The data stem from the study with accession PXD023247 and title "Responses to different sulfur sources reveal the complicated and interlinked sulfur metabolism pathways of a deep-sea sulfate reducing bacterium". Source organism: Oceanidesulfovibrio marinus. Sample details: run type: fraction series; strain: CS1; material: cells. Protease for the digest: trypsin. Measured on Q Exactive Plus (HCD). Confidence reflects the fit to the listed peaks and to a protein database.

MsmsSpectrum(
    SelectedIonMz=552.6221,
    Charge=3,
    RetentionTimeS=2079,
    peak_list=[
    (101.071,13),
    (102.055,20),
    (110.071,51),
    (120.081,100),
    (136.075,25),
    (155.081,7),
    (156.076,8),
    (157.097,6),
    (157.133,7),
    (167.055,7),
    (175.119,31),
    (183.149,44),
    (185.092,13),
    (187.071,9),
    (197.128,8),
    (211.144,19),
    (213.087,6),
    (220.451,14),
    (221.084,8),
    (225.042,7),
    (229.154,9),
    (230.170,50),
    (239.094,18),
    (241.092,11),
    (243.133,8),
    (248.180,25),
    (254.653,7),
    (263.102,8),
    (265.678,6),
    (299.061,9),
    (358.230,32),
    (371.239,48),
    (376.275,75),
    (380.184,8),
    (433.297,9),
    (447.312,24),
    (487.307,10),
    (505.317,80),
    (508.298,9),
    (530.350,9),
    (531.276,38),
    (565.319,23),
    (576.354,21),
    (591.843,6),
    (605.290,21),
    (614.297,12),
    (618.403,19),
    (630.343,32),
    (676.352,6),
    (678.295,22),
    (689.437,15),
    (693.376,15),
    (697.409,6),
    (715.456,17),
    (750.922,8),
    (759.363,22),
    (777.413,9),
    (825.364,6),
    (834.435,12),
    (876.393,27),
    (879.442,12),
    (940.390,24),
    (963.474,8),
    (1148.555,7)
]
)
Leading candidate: [TMT6plex]-WDVFGEQGHPVR
ID confidence: 99%
PTMs: a TMT 6/10/11-plex tag on the N-terminus | Calculated monoisotopic mass: 1654.8419 Da | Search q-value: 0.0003 | Measured neutral mass: 1654.844 Da | Residues the ladder does not order: W1-D2, P10-V11
Matched peaks:
101.071 Q immonium
102.055 E immonium
110.071 H immonium
120.081 F immonium
175.119 y(1)+
230.170 tag ion
254.653 y(4)++
371.239 y(3)+
508.298 y(4)+
531.276 b(2)+
565.319 y(5)+
630.343 b(3)+
676.352 y(6)-NH3+
693.376 y(6)+
777.413 b(4)+
834.435 b(5)+
879.442 y(8)+
963.474 b(6)+
1148.555 b(8)+